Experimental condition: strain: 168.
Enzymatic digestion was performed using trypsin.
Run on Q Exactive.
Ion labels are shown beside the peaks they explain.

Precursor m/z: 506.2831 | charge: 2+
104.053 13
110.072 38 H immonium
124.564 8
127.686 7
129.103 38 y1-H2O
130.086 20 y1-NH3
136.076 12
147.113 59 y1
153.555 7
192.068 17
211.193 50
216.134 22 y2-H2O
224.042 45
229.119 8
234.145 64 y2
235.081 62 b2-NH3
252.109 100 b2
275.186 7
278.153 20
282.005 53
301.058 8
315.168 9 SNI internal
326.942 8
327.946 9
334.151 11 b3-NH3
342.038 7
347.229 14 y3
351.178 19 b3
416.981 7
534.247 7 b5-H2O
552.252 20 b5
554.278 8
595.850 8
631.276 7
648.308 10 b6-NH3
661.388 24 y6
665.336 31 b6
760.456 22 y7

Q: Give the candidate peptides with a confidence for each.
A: NHVSNIISK
Conf.: very strong
Could also be: none

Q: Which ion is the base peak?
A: Ion: b2. m/z: 252.109. Corresponds to the first 2 residues (NH), charge 1+.

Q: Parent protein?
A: Transcriptional regulatory protein LnrK (lnrK, P94439), residues 191 to 199.

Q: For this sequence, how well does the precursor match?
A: The deviation from the calculated m/z of 506.2827 is +0.7 ppm.